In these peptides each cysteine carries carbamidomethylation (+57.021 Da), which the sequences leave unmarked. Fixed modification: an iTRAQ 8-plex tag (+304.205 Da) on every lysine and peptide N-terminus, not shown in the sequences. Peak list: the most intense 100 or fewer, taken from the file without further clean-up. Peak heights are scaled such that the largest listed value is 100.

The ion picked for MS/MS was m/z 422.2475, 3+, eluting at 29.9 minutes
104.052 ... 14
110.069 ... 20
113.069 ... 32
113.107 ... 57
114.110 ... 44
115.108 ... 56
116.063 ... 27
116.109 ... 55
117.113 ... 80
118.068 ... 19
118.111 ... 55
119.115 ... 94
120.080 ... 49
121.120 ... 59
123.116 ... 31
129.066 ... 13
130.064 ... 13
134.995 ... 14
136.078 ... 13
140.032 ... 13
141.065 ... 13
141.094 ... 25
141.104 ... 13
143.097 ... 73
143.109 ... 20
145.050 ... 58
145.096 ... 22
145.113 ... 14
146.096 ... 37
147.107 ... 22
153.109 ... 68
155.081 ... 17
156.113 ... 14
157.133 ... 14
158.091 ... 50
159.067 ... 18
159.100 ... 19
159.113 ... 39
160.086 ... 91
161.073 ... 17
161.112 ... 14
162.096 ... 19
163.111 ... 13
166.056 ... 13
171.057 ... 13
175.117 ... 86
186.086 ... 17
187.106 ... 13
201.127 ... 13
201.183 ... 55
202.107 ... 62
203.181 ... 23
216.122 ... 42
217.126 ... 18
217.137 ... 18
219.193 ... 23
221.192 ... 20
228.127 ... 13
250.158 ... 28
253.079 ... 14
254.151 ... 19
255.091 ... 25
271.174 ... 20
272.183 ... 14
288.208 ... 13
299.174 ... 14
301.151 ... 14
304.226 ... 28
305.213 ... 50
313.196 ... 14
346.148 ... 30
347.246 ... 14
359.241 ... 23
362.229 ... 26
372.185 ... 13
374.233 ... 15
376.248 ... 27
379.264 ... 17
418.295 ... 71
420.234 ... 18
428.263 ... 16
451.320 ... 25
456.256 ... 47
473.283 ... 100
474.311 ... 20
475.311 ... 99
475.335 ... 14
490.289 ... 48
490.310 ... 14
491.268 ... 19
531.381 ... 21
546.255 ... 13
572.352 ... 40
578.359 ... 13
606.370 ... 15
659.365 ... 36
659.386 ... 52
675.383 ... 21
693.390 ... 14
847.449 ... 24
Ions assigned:
175.117,y1
288.208,y2
359.241,y3
473.283,y4
572.352,y5
659.386,y6
847.449,y8
418.295,b1
475.311,b2
606.370,b3
693.390,b4
158.091,y1-NH3
271.174,y2-NH3
456.256,y4-NH3
675.383,b4-H2O
578.359,a3
299.174,internal NAL
301.151,internal SVN
104.052,immonium M
305.213,cleaved tag
113.107,reporter ion
114.110,reporter ion
115.108,reporter ion
116.109,reporter ion
117.113,reporter ion
118.111,reporter ion
119.115,reporter ion
121.120,reporter ion
Peptide call: IGMSVNALR, probability 99%
Mods: only the fixed ones; Theoretical neutral mass: 1263.7276 Da; Precursor mass error: -5.5 ppm; Cleavages seen: 8 of 8; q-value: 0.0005; Species: Mus musculus; Observed mass: 1263.721 Da; Residues the ladder does not order: none

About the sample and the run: The sample was obtained from Mus musculus. The sample: material: cultured fibroblast cells; time: 24 h treatment; medium: DMEM with 10% fetal bovine serum; mixed in run: normal NIH-3T3 and Ras-transformed NIH-3T3 cells treated with vehicle (DMSO), geldanamycin, PU-H71 or pochoxime A. Digestion: trypsin. Analysis was carried out on TripleTOF 5600.